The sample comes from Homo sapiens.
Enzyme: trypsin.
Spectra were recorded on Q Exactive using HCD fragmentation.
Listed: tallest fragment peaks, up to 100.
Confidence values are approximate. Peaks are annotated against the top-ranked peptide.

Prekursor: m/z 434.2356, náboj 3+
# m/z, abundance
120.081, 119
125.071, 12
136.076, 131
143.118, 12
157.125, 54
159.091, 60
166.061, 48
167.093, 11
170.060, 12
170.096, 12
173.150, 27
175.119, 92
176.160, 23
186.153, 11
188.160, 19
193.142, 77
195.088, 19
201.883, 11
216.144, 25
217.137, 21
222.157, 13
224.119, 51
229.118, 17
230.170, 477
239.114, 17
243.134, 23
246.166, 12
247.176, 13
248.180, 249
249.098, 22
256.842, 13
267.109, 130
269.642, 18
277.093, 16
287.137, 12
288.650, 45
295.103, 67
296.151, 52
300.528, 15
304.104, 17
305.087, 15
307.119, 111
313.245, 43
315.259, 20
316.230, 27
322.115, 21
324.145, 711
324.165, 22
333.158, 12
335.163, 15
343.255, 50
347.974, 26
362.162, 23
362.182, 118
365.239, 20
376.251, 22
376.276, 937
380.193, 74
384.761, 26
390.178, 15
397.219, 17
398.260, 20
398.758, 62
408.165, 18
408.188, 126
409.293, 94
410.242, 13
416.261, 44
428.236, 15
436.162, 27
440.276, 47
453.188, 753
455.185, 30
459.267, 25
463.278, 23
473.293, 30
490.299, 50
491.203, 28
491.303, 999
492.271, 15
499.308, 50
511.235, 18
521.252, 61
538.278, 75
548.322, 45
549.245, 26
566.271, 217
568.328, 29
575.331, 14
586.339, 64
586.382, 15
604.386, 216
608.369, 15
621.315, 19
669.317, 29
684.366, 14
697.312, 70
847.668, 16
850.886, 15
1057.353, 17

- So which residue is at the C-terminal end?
  Lysine, symbol K.

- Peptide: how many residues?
  Residue count: 8.

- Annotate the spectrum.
  y1 (376.276); y2 (491.303); y3 (604.386); b2 (324.145); b3 (453.188); b4 (566.271); b5 (697.312); y2-H2O (473.293); y3-H2O (586.382); a2 (296.151); a4 (538.278); a5 (669.317); p-H2O+++ (428.236); int. LD (229.118); int. HE-CO (239.114); int. EL (243.134); int. HE-H2O (249.098); int. HE (267.109); int. HEL-H2O (362.182); int. HEL (380.193); int. HELM (511.235); immonium W (159.091); cleaved tag (230.170)

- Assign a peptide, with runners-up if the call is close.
  WHELMLDK[TMT6plex], 99%